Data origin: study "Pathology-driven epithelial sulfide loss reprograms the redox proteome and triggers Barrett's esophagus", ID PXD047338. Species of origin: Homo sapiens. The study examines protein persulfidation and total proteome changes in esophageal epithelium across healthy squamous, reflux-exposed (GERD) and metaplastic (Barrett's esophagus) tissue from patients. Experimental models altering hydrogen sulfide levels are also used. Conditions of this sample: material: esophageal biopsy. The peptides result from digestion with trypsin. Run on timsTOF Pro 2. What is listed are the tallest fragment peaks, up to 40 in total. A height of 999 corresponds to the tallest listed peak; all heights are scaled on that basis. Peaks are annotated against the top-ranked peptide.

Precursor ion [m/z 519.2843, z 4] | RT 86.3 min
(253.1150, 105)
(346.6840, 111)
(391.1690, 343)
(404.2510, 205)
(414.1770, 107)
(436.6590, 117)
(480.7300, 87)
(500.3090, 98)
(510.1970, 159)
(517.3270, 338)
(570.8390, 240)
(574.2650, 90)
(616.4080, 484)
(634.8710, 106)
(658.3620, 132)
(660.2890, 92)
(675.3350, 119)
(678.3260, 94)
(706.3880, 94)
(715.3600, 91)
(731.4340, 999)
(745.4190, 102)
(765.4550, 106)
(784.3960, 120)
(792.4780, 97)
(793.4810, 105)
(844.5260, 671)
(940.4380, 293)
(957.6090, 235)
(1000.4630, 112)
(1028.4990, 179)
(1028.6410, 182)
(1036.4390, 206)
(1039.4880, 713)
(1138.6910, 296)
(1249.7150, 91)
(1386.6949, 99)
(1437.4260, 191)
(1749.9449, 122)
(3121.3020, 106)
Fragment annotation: y5 616.4080, y6 731.4340, y7 844.5260, y8 957.6090, y9 1028.6410, b7 675.3350, y4-NH3 500.3090, y10-H2O 1138.6910, y11-NH3++ 634.8710, b10-H2O 1028.4990
Top hit: AM[Oxidation]KGIGTNEQAIIDVLTKR [good]
Theoretical neutral mass: 2073.1252 Da
Backbone bonds with an ion: 6 of 18
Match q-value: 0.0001
Measured neutral mass: 2073.108 Da
Stretches of unproven order: A1-T7, N8-Q10, V15-R19